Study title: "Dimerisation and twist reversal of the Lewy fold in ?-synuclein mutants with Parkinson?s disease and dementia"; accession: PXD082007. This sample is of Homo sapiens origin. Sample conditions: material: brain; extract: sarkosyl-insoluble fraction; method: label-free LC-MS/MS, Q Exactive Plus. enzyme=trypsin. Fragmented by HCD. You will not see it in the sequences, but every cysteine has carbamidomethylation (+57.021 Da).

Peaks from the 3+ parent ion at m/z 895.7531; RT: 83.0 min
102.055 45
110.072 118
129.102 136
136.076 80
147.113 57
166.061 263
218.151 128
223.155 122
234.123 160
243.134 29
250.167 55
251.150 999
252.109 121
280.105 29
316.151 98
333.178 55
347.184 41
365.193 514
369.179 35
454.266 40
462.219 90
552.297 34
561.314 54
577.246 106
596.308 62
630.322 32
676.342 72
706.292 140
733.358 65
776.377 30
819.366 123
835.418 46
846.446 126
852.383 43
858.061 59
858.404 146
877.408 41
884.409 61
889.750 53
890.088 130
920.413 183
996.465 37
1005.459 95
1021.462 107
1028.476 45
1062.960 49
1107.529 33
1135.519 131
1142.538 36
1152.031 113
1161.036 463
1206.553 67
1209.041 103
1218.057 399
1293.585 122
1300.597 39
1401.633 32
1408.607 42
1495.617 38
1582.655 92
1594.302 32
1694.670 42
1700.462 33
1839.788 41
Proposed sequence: IHNPVDGIKESSDSANTTIEDEDAK
Est. probability: 0.99
PTMs: none
Chemical formula: C110H177N31O47
Share of listed intensity explained: 81%
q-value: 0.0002
Protein match: Calcium/calmodulin-dependent protein kinase type II subunit beta (CAMK2B, Q13554)
Precursor neutral mass: 2684.237 Da
Order not fixed by the main ion series: P4-V5, K9-E10
What each peak is: 102.055 immonium E; 110.072 immonium H; 129.102 y1-H2O; 147.113 y1; 218.151 y2; 223.155 a2; 243.134 int IE; 251.150 b2; 252.109 int HN; 316.151 y3-NH3; 333.178 y3; 347.184 b3-H2O; 365.193 b3; 369.179 int PVDG; 462.219 y4; 552.297 b10^2+; 561.314 b5; 577.246 y5; 630.322 b12-H2O^2+; 676.342 b6; 706.292 y6; 733.358 b7; 819.366 y7; 846.446 b8; 858.061 y24^3+; 889.750 parent-H2O^3+; 890.088 parent-NH3^3+; 920.413 y8; 996.465 y19-H2O^2+; 1005.459 y19^2+; 1021.462 y9; 1062.960 y20^2+; 1135.519 y10; 1152.031 y22-H2O^2+; 1161.036 y22^2+; 1206.553 y11; 1209.041 y23-H2O^2+; 1218.057 y23^2+; 1293.585 y12; 1408.607 y13; 1495.617 y14; 1582.655 y15; 1694.670 y16-NH3; 1839.788 y17